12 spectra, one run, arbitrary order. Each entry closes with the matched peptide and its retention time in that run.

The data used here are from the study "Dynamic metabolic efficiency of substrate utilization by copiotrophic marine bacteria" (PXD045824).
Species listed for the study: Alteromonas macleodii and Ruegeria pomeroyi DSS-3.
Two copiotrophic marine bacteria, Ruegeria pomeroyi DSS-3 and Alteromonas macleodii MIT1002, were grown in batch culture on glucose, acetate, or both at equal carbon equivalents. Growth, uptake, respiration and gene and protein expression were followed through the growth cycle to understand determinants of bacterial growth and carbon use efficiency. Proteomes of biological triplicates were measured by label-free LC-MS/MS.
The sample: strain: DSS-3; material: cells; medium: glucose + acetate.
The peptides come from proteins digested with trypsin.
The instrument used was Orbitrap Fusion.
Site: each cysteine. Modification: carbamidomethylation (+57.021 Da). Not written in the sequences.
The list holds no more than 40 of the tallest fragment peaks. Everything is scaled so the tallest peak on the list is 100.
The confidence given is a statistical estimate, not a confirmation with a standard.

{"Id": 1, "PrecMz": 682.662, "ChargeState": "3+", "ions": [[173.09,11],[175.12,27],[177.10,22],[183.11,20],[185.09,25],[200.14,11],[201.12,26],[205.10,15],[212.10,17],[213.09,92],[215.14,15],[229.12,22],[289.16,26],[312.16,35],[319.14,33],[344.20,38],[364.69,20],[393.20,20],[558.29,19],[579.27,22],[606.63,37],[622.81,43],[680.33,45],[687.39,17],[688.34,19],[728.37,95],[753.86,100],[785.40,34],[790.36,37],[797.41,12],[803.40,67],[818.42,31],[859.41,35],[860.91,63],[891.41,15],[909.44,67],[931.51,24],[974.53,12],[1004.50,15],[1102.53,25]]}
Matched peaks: 753.86 = y13++ | 213.09 = int. DP | 803.40 = y14++ | 909.44 = y16++ | 860.91 = y15++ | 680.33 = y12++ | 622.81 = y11++ | 344.20 = y6++ | 606.63 = y16+++ | 312.16 = int. PDV | 785.40 = y7-NH3 | 175.12 = y1 | 201.12 = a2 | 185.09 = int. DP-CO | 229.12 = b2 | 393.20 = y7-NH3++ | 558.29 = y10++ | 687.39 = y6
Call: LDPDVFDEIEADGREGLR
Est. probability: 0.99
RT: 110.0 min

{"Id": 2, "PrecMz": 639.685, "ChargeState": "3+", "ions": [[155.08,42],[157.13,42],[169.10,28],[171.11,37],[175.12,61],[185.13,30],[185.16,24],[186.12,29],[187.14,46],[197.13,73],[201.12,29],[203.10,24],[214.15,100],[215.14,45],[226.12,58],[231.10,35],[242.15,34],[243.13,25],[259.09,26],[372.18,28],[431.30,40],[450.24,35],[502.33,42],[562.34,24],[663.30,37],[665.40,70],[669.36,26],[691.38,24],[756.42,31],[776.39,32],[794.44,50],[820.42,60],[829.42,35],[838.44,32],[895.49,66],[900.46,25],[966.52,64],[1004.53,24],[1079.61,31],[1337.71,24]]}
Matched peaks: 214.15 = a2 | 665.40 = y6 | 895.49 = y8 | 966.52 = y9 | 820.42 = b8-H2O | 226.12 = int. GPA | 794.44 = y7 | 215.14 = int. LE-CO | 502.33 = y5 | 155.08 = int. GP | 157.13 = int. AL-CO | 431.30 = y4 | 171.11 = int. IG | 231.10 = int. TE | 450.24 = b5-NH3 | 242.15 = b2 | 838.44 = b8 | 1079.61 = y10 | 185.13 = int. AL | 186.12 = int. GK | 372.18 = int. LEE | 169.10 = int. PA | 259.09 = int. EE | 669.36 = y12++ | 243.13 = int. LE | 203.10 = int. TE-CO | 562.34 = b6-H2O | 1337.71 = y12 | 691.38 = b7-H2O
Call: QIGPALEELATEYAGKVK
Est. probability: 0.99
RT: 112.4 min

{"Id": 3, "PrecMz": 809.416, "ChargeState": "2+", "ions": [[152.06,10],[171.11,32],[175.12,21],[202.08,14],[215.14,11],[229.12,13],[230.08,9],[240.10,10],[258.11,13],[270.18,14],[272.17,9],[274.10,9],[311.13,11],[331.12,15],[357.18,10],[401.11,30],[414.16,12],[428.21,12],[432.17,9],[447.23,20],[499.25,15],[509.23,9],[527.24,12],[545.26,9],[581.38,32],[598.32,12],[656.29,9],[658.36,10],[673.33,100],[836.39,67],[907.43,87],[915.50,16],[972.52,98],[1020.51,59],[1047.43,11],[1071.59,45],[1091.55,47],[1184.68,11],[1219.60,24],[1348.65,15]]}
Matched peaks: 673.33 = y7 | 907.43 = y9 | 836.39 = y8 | 1020.51 = y10 | 1091.55 = y11 | 171.11 = b2 | 1219.60 = y12 | 175.12 = y1 | 447.23 = y5 | 1348.65 = y13 | 270.18 = b3 | 258.11 = int. EQ | 229.12 = int. VE | 598.32 = b6 | 428.21 = int. AVEQ | 357.18 = int. VEQ | 240.10 = int. EQ-H2O | 274.10 = int. EGS | 656.29 = y7-NH3
Call: VAVEQALAYPEGSAGR
Est. probability: 0.99
Probable second peptide in the scan: SAGDTLVGGTVNGAGALR [z=2] - 331.12 = b4 | 432.17 = b5 | 545.26 = b6 | 658.36 = y7 | 915.50 = y10 | 972.52 = y11 | 1071.59 = y12 | 1184.68 = y13
RT: 75.4 min

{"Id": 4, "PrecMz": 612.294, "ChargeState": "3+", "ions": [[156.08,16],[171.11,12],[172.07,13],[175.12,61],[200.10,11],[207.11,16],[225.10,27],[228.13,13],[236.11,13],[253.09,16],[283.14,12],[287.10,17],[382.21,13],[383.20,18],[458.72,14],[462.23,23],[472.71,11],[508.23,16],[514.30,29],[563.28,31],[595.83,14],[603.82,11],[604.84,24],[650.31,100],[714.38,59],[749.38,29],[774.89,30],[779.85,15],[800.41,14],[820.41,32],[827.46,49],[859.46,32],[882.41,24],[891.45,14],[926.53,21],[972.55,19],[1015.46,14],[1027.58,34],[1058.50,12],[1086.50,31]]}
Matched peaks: 650.31 = y6 | 175.12 = y1 | 820.41 = y8 | 1086.50 = b11 | 563.28 = y5 | 774.89 = y14++ | 749.38 = y7 | 462.23 = y4 | 287.10 = b4 | 508.23 = b10++ | 891.45 = y9 | 1015.46 = b10 | 172.07 = b3 | 1058.50 = a11 | 171.11 = int. AV | 472.71 = b9++
Call: GGGDPERQFAAVSTATDR
Est. probability: 0.99
RT: 64.9 min

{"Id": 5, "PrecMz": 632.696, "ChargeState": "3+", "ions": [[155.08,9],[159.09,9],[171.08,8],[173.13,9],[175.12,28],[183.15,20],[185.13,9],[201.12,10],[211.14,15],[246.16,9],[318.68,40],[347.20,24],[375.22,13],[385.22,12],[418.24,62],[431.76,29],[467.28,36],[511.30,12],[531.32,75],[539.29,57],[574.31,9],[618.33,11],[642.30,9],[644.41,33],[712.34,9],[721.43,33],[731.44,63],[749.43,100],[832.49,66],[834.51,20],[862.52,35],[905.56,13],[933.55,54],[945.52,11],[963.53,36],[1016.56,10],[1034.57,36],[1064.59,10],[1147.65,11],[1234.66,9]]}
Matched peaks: 749.43 = b7 | 531.32 = y5 | 832.49 = y8 | 731.44 = y7 | 418.24 = y4 | 539.29 = b5 | 933.55 = b9 | 318.68 = b6++ | 1034.57 = y10 | 467.28 = b9++ | 963.53 = y9 | 862.52 = b8 | 721.43 = a7 | 644.41 = y6 | 431.76 = b8++ | 175.12 = y1 | 347.20 = y3 | 834.51 = a8 | 183.15 = int. PI-CO | 211.14 = int. PI | 375.22 = b7++ | 905.56 = a9 | 511.30 = a5 | 1147.65 = y11 | 945.52 = y9-H2O | 201.12 = int. SL | 1016.56 = y10-H2O | 1064.59 = b10 | 173.13 = int. SL-CO | 185.13 = int. IA | 1234.66 = b12-H2O | 155.08 = int. PG | 246.16 = y2 | 574.31 = b11-H2O++
Call: ERPGVPIIAMTSLLATAR
Est. probability: 0.98
RT: 123.7 min

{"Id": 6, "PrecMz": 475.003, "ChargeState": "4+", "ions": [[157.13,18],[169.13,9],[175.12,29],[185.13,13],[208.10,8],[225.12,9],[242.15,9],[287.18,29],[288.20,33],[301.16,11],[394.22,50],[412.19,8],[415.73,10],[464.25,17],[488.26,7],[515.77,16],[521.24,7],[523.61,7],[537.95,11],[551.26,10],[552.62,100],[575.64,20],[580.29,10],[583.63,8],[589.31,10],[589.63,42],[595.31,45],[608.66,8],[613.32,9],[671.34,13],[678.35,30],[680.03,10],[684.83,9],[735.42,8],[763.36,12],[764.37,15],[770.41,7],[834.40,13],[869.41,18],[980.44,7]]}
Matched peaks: 552.62 = y15+++ | 394.22 = y6++ | 595.31 = y16+++ | 288.20 = y2 | 678.35 = y12++ | 175.12 = y1 | 287.18 = y4++ | 515.77 = y9++ | 671.34 = y5-NH3 | 301.16 = int. SGR | 580.29 = y10++ | 225.12 = b2-NH3 | 242.15 = b2 | 770.41 = y6-NH3 | 523.61 = y14+++
Call: LQSGRPVEGADVDRELR
Est. probability: 0.99
RT: 52.6 min

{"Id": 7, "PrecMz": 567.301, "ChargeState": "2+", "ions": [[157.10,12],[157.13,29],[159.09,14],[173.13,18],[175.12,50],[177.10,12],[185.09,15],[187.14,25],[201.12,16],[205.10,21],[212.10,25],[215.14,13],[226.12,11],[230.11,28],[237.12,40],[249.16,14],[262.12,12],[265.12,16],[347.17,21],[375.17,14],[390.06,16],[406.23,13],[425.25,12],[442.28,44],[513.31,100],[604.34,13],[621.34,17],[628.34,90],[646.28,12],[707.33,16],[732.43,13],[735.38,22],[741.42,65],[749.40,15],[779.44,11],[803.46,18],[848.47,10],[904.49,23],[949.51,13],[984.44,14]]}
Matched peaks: 513.31 = y5 | 628.34 = y6 | 741.42 = y7 | 175.12 = y1 | 442.28 = y4 | 237.12 = int. TY-CO | 230.11 = b3 | 212.10 = b3-H2O | 904.49 = y8 | 265.12 = int. TY | 375.17 = b4-H2O | 425.25 = y4-NH3
Call: GATYLDAPLGR
Est. probability: 0.99
Probable second peptide in the scan: FGGYWDTASK [z=2] - 205.10 = b2 | 262.12 = b3 | 406.23 = y4 | 707.33 = y6 | 984.44 = y9
RT: 72.9 min

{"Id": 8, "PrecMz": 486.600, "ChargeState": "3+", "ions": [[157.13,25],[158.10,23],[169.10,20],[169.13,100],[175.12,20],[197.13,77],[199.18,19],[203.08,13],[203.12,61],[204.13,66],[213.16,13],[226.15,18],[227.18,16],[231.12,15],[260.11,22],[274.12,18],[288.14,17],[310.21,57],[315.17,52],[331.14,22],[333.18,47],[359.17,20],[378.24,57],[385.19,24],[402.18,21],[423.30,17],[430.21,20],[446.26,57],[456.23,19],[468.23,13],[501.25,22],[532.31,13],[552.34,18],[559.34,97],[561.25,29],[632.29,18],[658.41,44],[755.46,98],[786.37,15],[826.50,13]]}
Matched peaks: 169.13 = int. PV-CO | 755.46 = y7 | 559.34 = y5 | 197.13 = int. PV | 204.13 = y2 | 203.12 = a2 | 310.21 = int. PVL | 446.26 = y4 | 378.24 = y7++ | 315.17 = y3-H2O | 333.18 = y3 | 658.41 = y6 | 561.25 = b6 | 331.14 = int. GAMA | 260.11 = int. GAM | 359.17 = b4 | 169.10 = int. AP | 199.18 = int. LL-CO | 552.34 = int. PVLLE | 632.29 = b7 | 274.12 = int. AMA | 423.30 = int. PVLL | 288.14 = b3 | 227.18 = int. LL | 231.12 = b2 | 213.16 = int. VL | 203.08 = int. AM | 826.50 = y8
Call: MVGAMAAAPVLLEGK
Est. probability: 0.99
RT: 97.8 min

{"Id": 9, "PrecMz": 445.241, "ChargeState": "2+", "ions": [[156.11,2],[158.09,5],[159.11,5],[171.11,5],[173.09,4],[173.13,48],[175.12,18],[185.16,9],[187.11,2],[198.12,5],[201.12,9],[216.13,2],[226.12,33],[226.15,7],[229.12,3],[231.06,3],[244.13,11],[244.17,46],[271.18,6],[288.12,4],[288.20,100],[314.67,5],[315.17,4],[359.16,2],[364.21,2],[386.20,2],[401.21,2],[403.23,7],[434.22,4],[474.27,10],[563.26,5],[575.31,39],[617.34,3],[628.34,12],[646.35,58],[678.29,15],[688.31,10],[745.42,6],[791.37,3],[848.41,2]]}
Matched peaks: 288.20 = y2 | 646.35 = y6 | 575.31 = y5 | 226.12 = b3-H2O | 175.12 = y1 | 628.34 = y6-H2O | 244.13 = b3 | 474.27 = y4 | 201.12 = int. DL-CO | 403.23 = y3 | 745.42 = y7 | 271.18 = y2-NH3 | 159.11 = int. SV-CO | 171.11 = int. VA | 314.67 = y6-H2O++ | 158.09 = y1-NH3 | 288.12 = int. TAD | 173.09 = int. AT | 315.17 = b4 | 229.12 = int. DL | 364.21 = y7-H2O++ | 359.16 = int. ATAD | 187.11 = int. SV | 386.20 = y3-NH3 | 216.13 = a3
Call: GSVATADLR
Est. probability: 0.99
RT: 41.0 min

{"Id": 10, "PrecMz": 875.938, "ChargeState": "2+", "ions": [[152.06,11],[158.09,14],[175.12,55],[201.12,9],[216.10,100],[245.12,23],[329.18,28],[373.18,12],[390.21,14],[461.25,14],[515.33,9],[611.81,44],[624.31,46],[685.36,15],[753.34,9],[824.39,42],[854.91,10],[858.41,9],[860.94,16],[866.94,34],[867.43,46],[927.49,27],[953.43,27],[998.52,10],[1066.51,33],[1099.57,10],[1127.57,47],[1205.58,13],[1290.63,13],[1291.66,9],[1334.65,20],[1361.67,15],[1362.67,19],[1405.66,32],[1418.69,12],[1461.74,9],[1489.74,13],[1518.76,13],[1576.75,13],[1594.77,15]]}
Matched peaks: 216.10 = b2 | 175.12 = y1 | 1127.57 = b10 | 624.31 = y6 | 867.43 = prec-NH3++ | 611.81 = y11++ | 824.39 = y8 | 866.94 = prec-H2O++ | 1066.51 = y10 | 1405.66 = y13-NH3 | 329.18 = b3 | 953.43 = y9 | 927.49 = b8 | 245.12 = y2-NH3 | 1334.65 = y12-NH3 | 1362.67 = b12 isotope | 685.36 = b6 | 1361.67 = b12 | 390.21 = y4 | 158.09 = y1-NH3 | 461.25 = y5 | 1205.58 = y11-NH3 | 1518.76 = y14-NH3 | 1489.74 = b14 | 1576.75 = b15 | 1290.63 = b11 | 1418.69 = b13 | 373.18 = y4-NH3 | 1099.57 = a10 | 998.52 = b9 | 1461.74 = a14 | 753.34 = y7
Call: SQIAERLEAEYAGASR
Est. probability: 0.99
RT: 80.7 min

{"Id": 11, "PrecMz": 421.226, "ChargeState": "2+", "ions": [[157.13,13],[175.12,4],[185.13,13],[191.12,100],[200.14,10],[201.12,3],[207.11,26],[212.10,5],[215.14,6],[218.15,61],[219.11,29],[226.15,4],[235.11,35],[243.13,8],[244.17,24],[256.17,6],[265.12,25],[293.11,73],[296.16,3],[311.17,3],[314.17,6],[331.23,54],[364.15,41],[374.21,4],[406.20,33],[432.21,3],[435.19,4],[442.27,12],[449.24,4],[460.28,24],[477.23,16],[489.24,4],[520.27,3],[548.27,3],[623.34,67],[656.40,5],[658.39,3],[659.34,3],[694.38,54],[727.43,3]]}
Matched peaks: 191.12 = a2 | 293.11 = int. YE | 623.34 = y5 | 218.15 = y2 | 694.38 = y6 | 331.23 = y3 | 364.15 = int. AYE | 235.11 = int. AY | 406.20 = int. YEL | 219.11 = b2 | 207.11 = int. AY-CO | 265.12 = int. YE-CO | 460.28 = y4 | 477.23 = int. AYEL | 185.13 = int. LA | 157.13 = int. LA-CO | 442.27 = y4-H2O | 200.14 = y2-H2O | 243.13 = int. EL | 215.14 = int. EL-CO | 314.17 = int. ELA | 296.16 = int. ELA-H2O | 201.12 = y2-NH3
Call: FAYELAK
Est. probability: 0.99
RT: 63.1 min

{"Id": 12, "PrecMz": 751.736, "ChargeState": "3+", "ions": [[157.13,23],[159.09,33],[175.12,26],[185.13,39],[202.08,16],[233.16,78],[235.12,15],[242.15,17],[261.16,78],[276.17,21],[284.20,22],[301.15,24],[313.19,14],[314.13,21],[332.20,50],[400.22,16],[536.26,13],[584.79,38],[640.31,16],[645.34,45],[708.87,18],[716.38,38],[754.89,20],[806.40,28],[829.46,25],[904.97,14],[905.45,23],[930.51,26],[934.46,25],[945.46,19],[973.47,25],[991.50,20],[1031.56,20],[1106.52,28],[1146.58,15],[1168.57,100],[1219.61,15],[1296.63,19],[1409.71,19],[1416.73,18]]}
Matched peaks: 1168.57 = y11 | 233.16 = a2 | 261.16 = b2 | 332.20 = b3 | 185.13 = int. LA | 584.79 = y11++ | 806.40 = y8 | 175.12 = y1 | 934.46 = y9 | 301.15 = int. SNV | 157.13 = int. LA-CO | 276.17 = y2 | 754.89 = y14++ | 1409.71 = y13 | 1296.63 = y12 | 400.22 = int. SNVV | 640.31 = y12-NH3++ | 202.08 = int. SN | 235.12 = int. PH | 904.97 = y17++ | 313.19 = int. NVV | 536.26 = y10++
Call: FLALSNVVLQPHQGSGTVETR
Est. probability: 0.99
Probable second peptide in the scan: GALNDTTLAPMLER [z=2] - 242.15 = b3 | 645.34 = y5 | 716.38 = y6 | 829.46 = y7 | 930.51 = y8 | 1031.56 = y9 | 1146.58 = y10
RT: 94.0 min